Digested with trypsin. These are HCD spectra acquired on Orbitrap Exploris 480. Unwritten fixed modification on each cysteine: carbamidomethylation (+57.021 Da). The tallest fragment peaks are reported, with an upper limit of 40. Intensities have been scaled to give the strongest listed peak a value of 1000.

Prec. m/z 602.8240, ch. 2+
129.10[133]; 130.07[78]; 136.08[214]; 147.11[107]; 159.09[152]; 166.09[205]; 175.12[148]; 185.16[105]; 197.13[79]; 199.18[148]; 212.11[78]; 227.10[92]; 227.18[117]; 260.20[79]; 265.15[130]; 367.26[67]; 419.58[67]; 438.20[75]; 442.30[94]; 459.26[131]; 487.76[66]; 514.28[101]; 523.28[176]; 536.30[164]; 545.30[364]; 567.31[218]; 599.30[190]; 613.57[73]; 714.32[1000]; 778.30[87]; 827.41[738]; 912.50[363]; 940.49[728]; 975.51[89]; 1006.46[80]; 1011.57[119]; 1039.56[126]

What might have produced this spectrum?
RMPVDDILVF (0.99)

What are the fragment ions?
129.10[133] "?"; 130.07[78] "?"; 136.08[214] "?"; 147.11[107] "?"; 159.09[152] "?"; 166.09[205] "y1"; 175.12[148] "?"; 185.16[105] "?"; 197.13[79] "internal PV"; 199.18[148] "internal IL-CO"; 212.11[78] "?"; 227.10[92] "?"; 227.18[117] "internal IL"; 260.20[79] "?"; 265.15[130] "y2"; 367.26[67] "?"; 419.58[67] "?"; 438.20[75] "?"; 442.30[94] "?"; 459.26[131] "?"; 487.76[66] "?"; 514.28[101] "?"; 523.28[176] "?"; 536.30[164] "?"; 545.30[364] "?"; 567.31[218] "?"; 599.30[190] "b5"; 613.57[73] "?"; 714.32[1000] "b6"; 778.30[87] "?"; 827.41[738] "b7"; 912.50[363] "a8"; 940.49[728] "b8"; 975.51[89] "?"; 1006.46[80] "?"; 1011.57[119] "a9"; 1039.56[126] "b9"

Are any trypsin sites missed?
Cleavage was missed after R1, for a total of 1.

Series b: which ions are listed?
b5, b6, b7, b8 and b9.

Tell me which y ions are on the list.
y1 and y2.

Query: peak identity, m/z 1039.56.
Assignment for m/z 1039.56: b9, i.e. the first 9 residues (RMPVDDILV), charge 1+.